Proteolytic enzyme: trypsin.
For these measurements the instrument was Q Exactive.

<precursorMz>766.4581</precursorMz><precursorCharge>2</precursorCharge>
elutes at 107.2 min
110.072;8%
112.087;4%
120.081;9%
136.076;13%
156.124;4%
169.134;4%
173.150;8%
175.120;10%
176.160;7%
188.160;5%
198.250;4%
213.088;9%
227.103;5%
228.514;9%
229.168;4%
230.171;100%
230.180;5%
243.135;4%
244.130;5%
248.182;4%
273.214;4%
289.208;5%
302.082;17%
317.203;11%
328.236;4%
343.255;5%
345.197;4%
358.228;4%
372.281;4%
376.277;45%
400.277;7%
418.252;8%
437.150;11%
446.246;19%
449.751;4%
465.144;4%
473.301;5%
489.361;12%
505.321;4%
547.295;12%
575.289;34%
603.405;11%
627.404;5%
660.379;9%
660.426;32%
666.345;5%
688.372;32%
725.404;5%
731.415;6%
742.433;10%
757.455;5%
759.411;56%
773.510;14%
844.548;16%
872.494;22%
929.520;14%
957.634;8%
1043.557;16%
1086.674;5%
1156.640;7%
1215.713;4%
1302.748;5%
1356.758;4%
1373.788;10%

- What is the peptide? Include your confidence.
  (tmt)-SEELAIGNIK(tmt)
Certainty: near certain

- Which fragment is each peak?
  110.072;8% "unassigned"
112.087;4% "unassigned"
120.081;9% "unassigned"
136.076;13% "unassigned"
156.124;4% "unassigned"
169.134;4% "unassigned"
173.150;8% "unassigned"
175.120;10% "unassigned"
176.160;7% "unassigned"
188.160;5% "unassigned"
198.250;4% "unassigned"
213.088;9% "unassigned"
227.103;5% "unassigned"
228.514;9% "unassigned"
229.168;4% "unassigned"
230.171;100% "tag ion"
230.180;5% "unassigned"
243.135;4% "int(EL)"
244.130;5% "unassigned"
248.182;4% "unassigned"
273.214;4% "unassigned"
289.208;5% "a(1)"
302.082;17% "unassigned"
317.203;11% "b(1)"
328.236;4% "unassigned"
343.255;5% "unassigned"
345.197;4% "unassigned"
358.228;4% "unassigned"
372.281;4% "unassigned"
376.277;45% "y(1)"
400.277;7% "unassigned"
418.252;8% "a(2)"
437.150;11% "unassigned"
446.246;19% "b(2)"
449.751;4% "unassigned"
465.144;4% "unassigned"
473.301;5% "unassigned"
489.361;12% "y(2)"
505.321;4% "unassigned"
547.295;12% "a(3)"
575.289;34% "b(3)"
603.405;11% "y(3)"
627.404;5% "unassigned"
660.379;9% "a(4)"
660.426;32% "y(4)"
666.345;5% "unassigned"
688.372;32% "b(4)"
725.404;5% "unassigned"
731.415;6% "a(5)"
742.433;10% "unassigned"
757.455;5% "prec-H2O++"
759.411;56% "b(5)"
773.510;14% "y(5)"
844.548;16% "y(6)"
872.494;22% "b(6)"
929.520;14% "b(7)"
957.634;8% "y(7)"
1043.557;16% "b(8)"
1086.674;5% "y(8)"
1156.640;7% "b(9)"
1215.713;4% "y(9)"
1302.748;5% "unassigned"
1356.758;4% "unassigned"
1373.788;10% "unassigned"

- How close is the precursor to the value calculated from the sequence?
  The error is -0.4 ppm, given a calculated m/z of 766.4584.